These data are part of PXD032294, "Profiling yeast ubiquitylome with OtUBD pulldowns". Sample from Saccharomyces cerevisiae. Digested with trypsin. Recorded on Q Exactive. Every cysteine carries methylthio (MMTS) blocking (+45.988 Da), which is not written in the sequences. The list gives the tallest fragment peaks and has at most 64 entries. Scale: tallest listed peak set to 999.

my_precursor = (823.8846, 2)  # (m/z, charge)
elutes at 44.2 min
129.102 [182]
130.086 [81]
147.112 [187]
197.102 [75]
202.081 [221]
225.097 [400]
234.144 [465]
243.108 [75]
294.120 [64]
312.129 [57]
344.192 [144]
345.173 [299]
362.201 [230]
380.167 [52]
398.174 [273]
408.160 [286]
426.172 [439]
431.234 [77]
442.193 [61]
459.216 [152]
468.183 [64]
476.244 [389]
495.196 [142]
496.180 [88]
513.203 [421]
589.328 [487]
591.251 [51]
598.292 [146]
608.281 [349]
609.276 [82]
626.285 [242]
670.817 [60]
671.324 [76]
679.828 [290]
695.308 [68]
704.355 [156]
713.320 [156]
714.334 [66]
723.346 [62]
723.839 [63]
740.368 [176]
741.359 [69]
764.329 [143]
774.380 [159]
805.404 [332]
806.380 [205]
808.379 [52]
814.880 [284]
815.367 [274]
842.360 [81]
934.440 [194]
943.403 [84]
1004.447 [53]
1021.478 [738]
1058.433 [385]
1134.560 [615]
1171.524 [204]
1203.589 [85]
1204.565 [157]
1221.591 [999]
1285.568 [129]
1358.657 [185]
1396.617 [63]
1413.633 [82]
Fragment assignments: y1 +K = 147.112, y2 +S = 234.144, y3 +Q = 362.201, y4 +N = 476.244, y5 +L = 589.328, y6 +D = 704.355, y7 +T = 805.404, y8 +E = 934.440, y9 +S = 1021.478, y10 +L = 1134.560, y11 +S = 1221.591, y12 +H = 1358.657, y12 2+ = 679.828, y13 2+ +S = 723.346, b2 +NS = 202.081, b4 +SH = 426.172, b5 +S = 513.203, b6 +L = 626.285, b7 +S = 713.320, b8 +E = 842.360, b9 +T = 943.403, b10 +D = 1058.433, b11 +L = 1171.524, b12 +N = 1285.568, b13 +Q = 1413.633, y1-H2O = 129.102, y1-NH3 = 130.086, y3-H2O = 344.192, y3-NH3 = 345.173, y4-NH3 = 459.216, y9-NH3 = 1004.447, y11-H2O = 1203.589, y11-NH3 = 1204.565, y12-H2O 2+ = 670.817, y13-H2O 2+ = 714.334, b4-H2O = 408.160, b5-H2O = 495.196, b5-NH3 = 496.180, b6-H2O = 608.281, b7-H2O = 695.308, a4 = 398.174, a6 = 598.292, precursor-H2O 2+ = 814.880, precursor-NH3 2+ = 815.367, SH-CO internal = 197.102, SH internal = 225.097, NQ internal = 243.108, SSH-H2O internal = 294.120, SSH internal = 312.129, y12-H2O 2+ isotope = 671.324
Candidates:
1. NSSHSLSETDLNQSK: high, 99%
Mods: none | Molecular formula: C65H107N21O29 | Calculated mass: 1645.7544 Da | Error: +0.2 ppm | Backbone bonds with an ion: 13 of 14 | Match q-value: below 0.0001 | Taxon: Saccharomyces cerevisiae